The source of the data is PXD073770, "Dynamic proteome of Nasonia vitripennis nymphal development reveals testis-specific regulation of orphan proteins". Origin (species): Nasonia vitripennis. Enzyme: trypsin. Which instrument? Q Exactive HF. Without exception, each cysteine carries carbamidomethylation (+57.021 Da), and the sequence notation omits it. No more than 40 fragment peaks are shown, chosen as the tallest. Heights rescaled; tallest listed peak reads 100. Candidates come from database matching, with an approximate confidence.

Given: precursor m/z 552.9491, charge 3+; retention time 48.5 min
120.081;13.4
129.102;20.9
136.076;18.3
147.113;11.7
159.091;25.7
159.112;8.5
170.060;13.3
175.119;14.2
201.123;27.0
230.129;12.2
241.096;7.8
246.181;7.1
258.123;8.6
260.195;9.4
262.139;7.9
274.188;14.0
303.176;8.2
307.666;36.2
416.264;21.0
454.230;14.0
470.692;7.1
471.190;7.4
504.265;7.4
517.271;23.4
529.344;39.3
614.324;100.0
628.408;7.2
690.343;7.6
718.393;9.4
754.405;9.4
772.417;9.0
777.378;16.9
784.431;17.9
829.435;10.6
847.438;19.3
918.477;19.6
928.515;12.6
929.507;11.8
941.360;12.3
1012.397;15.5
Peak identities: 175.119 [y1 +R], 303.176 [y2 +Q], 416.264 [y3 +L], 529.344 [y4 +I], 628.408 [y5 +V], 941.360 [b8-NH3], 470.692 [b8-H2O^2+], 1012.397 [b9-NH3], 136.076 [imm(Y)], 471.190 [b8-H2O^2+ 13C]
Sequence: QYGIHDEDAVILQR (90%)
Calculated mass: 1655.8267 Da
Mass error: -0.8 ppm
Explained intensity: 23%
Measured neutral mass: 1655.825 Da
Order not shown by the fragments: Q1-A9
Probable co-eluting peptide: ATKGDIVSVGLPGGEVR, 3+, precursor 552.31. Ions: 274.188 [y2], 517.271 [y5], 614.324 [y6], 772.417 [b8], 784.431 [y8]